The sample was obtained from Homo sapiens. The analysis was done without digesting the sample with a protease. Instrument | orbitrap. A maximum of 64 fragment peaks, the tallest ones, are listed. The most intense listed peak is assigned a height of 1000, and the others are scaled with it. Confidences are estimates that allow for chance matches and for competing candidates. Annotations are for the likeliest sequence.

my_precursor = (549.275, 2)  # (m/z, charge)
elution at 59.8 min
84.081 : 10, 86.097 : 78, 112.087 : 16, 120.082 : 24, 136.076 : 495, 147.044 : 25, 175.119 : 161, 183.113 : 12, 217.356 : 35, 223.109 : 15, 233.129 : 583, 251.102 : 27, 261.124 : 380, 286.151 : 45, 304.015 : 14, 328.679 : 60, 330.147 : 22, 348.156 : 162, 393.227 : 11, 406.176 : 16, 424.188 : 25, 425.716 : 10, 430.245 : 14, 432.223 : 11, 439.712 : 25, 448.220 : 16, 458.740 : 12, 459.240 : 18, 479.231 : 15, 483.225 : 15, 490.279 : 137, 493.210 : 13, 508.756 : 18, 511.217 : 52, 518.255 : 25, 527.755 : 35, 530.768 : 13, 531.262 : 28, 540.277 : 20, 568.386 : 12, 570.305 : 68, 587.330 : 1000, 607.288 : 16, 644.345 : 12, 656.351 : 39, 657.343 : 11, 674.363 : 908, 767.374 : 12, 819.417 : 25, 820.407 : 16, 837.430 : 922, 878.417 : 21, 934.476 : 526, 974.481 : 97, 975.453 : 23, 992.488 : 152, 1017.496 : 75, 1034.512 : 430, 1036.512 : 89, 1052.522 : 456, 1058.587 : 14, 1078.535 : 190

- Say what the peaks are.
  175.119 y1 +R, 393.227 y3 +AF, 490.279 y4 +P, 587.330 y5 +P, 674.363 y6 +S, 837.430 y7 +Y, 934.476 y8 +P, 261.124 b2 +YP, 424.188 b3 +Y, 511.217 b4 +S, 570.305 y5-NH3, 656.351 y6-H2O, 657.343 y6-NH3, 328.679 y6-H2O++, 819.417 y7-H2O, 820.407 y7-NH3, 458.740 y8-H2O++, 406.176 b3-H2O, 493.210 b4-H2O, 233.129 a2, 483.225 a4, 540.277 p-H2O++, 223.109 internal YS-CO, 251.102 internal YS, 330.147 internal PYS-H2O, 348.156 internal PYS, 112.087 imm R-NH3, 120.082 imm F, 136.076 imm Y

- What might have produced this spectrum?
  YPYSPPAFR - secure